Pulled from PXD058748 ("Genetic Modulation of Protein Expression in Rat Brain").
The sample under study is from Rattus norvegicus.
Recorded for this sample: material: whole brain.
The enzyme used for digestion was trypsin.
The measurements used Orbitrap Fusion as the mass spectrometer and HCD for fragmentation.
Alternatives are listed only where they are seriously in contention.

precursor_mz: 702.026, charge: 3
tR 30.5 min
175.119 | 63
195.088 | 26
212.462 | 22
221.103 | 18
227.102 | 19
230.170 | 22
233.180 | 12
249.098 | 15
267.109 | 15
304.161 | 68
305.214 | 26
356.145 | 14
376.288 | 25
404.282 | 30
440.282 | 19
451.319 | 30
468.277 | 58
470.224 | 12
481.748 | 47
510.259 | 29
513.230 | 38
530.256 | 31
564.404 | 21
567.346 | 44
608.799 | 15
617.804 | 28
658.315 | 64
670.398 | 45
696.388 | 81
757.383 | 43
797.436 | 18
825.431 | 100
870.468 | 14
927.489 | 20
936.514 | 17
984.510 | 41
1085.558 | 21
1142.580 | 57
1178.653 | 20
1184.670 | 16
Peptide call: [TMTpro]-YVEEHGTGGLVGAPEER, probability 0.99
Calculated monoisotopic mass: 2103.0557 Da
Bonds covered: 14 of 16
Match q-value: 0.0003
Source protein: Protein capicua homolog (Cic, A0A8I6APH0)
Species: Rattus norvegicus
Neutral mass: 2103.056 Da
Stretches of unproven order: G12-A13, P14-E15
Annotated peaks: b4 825.431; b3 696.388; y2 304.161; y6 658.315; y1 175.119; b1 468.277; y12 1142.580; b5²⁺ 481.748; b2 567.346; y7 757.383; y10 984.510; y4-NH3 513.230; y4 530.256; b6²⁺ 510.259; b9²⁺ 617.804; intact tag 305.214; HG internal 195.088; y11 1085.558; y9 927.489; PE internal 227.102; a1 440.282; a4 797.436; EH-H2O internal 249.098; b9-H2O²⁺ 608.799; EH internal 267.109; PEE internal 356.145; y8 870.468